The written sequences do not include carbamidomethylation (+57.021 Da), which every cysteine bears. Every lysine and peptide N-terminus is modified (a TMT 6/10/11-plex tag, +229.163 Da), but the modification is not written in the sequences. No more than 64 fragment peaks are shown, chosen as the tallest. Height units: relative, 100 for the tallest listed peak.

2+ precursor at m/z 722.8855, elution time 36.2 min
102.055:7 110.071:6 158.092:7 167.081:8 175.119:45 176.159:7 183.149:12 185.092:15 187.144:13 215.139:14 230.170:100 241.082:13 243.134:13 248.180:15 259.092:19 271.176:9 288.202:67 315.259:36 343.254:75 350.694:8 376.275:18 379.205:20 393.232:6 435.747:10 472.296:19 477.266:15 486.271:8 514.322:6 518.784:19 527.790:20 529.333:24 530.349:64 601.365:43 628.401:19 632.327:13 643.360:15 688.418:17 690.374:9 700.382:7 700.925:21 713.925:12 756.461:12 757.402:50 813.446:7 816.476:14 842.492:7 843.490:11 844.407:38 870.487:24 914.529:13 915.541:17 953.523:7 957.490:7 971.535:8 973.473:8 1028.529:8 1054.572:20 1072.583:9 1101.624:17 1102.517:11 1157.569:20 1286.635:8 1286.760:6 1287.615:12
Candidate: IECPDLAEIR (confident, 99%)
Chemical formula: C59[13C]4H106N15[15N]O20S
Error: -2.1 ppm
Neutral mass: 1443.756 Da
Order not shown by the fragments: P4-D5
Assignments: 102.055 -> imm. E, 158.092 -> y1-NH3, 175.119 -> y1, 230.170 -> cleaved tag, 271.176 -> y2-NH3, 288.202 -> y2, 315.259 -> a1, 343.254 -> b1, 472.296 -> b2, 601.365 -> y5, 632.327 -> b3, 813.446 -> y7, 844.407 -> b5, 957.490 -> b6, 973.473 -> y8, 1028.529 -> b7, 1102.517 -> y9, 1157.569 -> b8

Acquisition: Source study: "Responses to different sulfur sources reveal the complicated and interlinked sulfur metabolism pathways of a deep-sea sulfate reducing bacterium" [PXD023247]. The origin of the sample is Oceanidesulfovibrio marinus. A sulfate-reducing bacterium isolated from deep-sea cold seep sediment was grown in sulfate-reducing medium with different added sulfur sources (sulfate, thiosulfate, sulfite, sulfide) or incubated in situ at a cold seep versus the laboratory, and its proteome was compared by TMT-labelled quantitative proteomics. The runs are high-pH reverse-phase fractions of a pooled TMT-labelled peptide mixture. Sample conditions: run type: fraction series; strain: CS1; material: cells. Peptides were produced with trypsin as the protease. Tandem mass spectra were obtained on Q Exactive Plus by means of HCD fragmentation.